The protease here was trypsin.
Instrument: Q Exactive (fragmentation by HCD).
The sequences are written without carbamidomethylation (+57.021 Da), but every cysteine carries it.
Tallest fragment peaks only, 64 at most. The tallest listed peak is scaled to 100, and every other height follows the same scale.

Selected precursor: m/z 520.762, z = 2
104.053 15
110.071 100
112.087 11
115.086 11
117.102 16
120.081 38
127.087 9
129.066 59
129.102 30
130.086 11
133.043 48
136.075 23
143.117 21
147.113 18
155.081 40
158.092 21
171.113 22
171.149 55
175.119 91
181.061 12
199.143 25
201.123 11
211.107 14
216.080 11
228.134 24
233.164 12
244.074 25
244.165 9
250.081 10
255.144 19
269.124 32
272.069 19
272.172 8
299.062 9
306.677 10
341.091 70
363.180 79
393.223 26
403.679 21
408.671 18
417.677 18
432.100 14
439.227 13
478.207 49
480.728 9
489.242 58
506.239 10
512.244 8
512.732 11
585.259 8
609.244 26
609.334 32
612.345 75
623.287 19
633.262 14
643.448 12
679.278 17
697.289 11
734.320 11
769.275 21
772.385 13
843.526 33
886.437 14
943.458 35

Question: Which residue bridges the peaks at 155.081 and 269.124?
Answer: Between the peaks lies a gap of 114.043, matching asparagine (N), for which the residue mass is 114.043.

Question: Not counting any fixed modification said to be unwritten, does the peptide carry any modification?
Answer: Modifications to report: none.

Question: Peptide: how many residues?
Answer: Length: 9 residues.

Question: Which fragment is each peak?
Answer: 175.12 = y1, 439.23 = y3, 609.33 = y5, 886.44 = y7, 943.46 = y8, 155.08 = b2, 269.12 = b3, 158.09 = y1-NH3, 585.26 = b6-NH3, 127.09 = a2, 512.24 = prec-NH3^2, 112.09 = Imm-R-NH3, 136.08 = Imm-Y

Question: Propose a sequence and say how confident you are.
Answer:
  PGNYGIYTR, probability 99%

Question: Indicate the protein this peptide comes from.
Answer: Coagulation factor VII (f7, A0A1S3MXD2), residues 409 to 417.

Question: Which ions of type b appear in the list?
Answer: b2 and b3.